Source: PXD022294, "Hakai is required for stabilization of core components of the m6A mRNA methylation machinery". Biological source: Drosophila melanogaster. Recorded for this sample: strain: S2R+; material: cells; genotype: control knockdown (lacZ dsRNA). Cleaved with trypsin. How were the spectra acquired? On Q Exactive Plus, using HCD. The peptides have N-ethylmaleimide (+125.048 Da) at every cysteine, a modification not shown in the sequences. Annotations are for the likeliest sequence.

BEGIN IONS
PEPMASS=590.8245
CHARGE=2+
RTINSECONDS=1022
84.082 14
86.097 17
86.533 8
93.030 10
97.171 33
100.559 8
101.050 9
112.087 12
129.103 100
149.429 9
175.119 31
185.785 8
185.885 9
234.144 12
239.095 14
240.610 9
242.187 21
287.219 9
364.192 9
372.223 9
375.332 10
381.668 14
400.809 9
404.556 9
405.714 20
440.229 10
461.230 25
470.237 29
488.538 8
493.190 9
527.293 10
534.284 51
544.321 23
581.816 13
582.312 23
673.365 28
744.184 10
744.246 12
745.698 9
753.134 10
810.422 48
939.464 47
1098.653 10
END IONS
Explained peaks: 175.119 y1 +R, 544.321 y4 +QIQ, 673.365 y5 +E, 810.422 y6 +H, 405.714 y6^2, 939.464 y7 +E, 470.237 y7^2, 534.284 y8^2 +K, 242.187 b2 +LK, 527.293 y4-NH3, 461.230 y7-H2O^2, 581.816 precursor-H2O^2, 582.312 precursor-NH3^2, 84.082 imm. K-NH3, 86.097 imm. L/I, 112.087 imm. R-NH3
Matches: {"LKEHEQIQR": "tentative", "IKEHEQIQR": "tentative"}
The sequence fits with Ile and with Leu.
Measured neutral mass: 1179.634 Da